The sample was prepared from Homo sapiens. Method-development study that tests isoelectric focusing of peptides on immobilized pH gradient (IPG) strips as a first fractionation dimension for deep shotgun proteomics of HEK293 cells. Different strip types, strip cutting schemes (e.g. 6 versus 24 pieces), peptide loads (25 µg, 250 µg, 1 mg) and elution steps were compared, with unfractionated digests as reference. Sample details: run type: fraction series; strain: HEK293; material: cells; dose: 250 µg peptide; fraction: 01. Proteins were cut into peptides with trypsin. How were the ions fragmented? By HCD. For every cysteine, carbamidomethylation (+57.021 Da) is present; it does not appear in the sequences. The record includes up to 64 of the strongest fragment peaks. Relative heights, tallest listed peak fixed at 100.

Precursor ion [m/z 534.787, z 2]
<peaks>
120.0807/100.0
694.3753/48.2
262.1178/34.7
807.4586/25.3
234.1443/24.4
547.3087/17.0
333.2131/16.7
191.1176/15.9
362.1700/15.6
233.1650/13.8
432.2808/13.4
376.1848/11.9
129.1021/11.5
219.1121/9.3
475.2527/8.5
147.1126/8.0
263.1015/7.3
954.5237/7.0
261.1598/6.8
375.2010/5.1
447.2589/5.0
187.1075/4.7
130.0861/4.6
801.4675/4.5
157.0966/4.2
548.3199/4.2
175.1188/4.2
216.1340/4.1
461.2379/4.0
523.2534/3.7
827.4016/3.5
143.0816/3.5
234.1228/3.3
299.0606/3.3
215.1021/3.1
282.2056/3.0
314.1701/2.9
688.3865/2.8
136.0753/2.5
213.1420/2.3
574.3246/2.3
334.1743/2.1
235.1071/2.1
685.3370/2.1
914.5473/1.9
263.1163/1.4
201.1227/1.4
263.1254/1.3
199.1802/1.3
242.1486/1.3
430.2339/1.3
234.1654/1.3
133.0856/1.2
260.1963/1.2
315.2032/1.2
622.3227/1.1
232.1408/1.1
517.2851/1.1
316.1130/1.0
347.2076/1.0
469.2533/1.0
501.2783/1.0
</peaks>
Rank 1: (carb)-AFLFDVVSK
Estimated confidence: 99%
Not ruled out: none
Mods: carbamylation on the N-terminus | Formula: C51H77N11O14 | Bonds covered: 8 of 8 | Order not shown by the fragments: none
Assignments: [(147.1126, "y1"), (234.1443, "y2"), (333.2131, "y3"), (432.2808, "y4"), (547.3087, "y5"), (694.3753, "y6"), (807.4586, "y7"), (954.5237, "y8"), (262.1178, "b2"), (375.2010, "b3"), (129.1021, "y1-H2O"), (130.0861, "y1-NH3"), (216.1340, "y2-H2O"), (315.2032, "y3-H2O"), (469.2533, "y8-NH3²⁺"), (234.1228, "a2"), (347.2076, "a3"), (187.1075, "int VS"), (215.1021, "int DV"), (233.1650, "int FL-CO"), (235.1071, "int FD-CO"), (261.1598, "int FL"), (263.1015, "int FD"), (314.1701, "int DVV"), (362.1700, "int FDV"), (376.1848, "int LFD"), (461.2379, "int FDVV"), (475.2527, "int LFDV"), (523.2534, "int FLFD"), (120.0807, "imm F")]